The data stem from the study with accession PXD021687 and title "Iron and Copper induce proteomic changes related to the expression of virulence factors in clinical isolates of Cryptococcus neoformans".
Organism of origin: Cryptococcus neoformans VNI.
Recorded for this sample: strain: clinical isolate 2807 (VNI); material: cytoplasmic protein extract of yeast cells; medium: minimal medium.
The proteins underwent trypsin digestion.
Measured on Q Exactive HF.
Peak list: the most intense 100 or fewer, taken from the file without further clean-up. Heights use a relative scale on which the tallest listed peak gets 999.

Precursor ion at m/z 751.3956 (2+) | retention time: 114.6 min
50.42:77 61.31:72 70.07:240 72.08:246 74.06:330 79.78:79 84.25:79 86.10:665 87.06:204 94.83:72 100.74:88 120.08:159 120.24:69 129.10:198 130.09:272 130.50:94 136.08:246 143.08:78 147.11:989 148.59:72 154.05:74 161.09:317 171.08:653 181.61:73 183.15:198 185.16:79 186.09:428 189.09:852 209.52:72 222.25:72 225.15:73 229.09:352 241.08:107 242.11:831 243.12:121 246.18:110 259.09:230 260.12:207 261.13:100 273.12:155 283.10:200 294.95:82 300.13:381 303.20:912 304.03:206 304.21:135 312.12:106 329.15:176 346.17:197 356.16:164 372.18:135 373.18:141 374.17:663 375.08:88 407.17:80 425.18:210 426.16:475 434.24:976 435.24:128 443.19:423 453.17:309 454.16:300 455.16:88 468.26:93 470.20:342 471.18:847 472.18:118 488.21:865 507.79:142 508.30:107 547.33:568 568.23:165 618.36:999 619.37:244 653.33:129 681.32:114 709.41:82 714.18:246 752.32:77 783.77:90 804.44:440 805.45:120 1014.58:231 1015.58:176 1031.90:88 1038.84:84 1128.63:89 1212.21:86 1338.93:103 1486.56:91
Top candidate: TSANNPIWAIMGVK
Confidence in the match: 0.99
Other possibilities: none
Calculated mass: 1500.7759 Da | Explained intensity: 72% | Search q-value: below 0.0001 | Precursor neutral mass: 1500.777 Da | Residues the ladder does not order: T1-S2, P6-I7
Peak identities: y1 (147.11); y2 (246.18); y3 (303.20); y4 (434.24); y5 (547.33); y6 (618.36); y7 (804.44); y9 (1014.58); y9++ (507.79); y10 (1128.63); b2 (189.09); b3 (260.12); b4 (374.17); b5 (488.21); y1-H2O (129.10); y1-NH3 (130.09); b2-H2O (171.08); b3-H2O (242.11); b4-H2O (356.16); b5-H2O (470.20); b5-NH3 (471.18); b6-NH3 (568.23); b7-NH3 (681.32); a1 (74.06); a2 (161.09); a4 (346.17); internal AN (186.09); internal NN (229.09); internal SAN (273.12); internal ANN (300.13); internal PIWA (468.26); immonium P (70.07); immonium V (72.08); immonium L/I (86.10); immonium N (87.06); b3-H2O isotope (243.12); y3 isotope (304.21); y4 isotope (435.24); b5-NH3 isotope (472.18); y9++ isotope (508.30); y6 isotope (619.37); y7 isotope (805.45); y9 isotope (1015.58)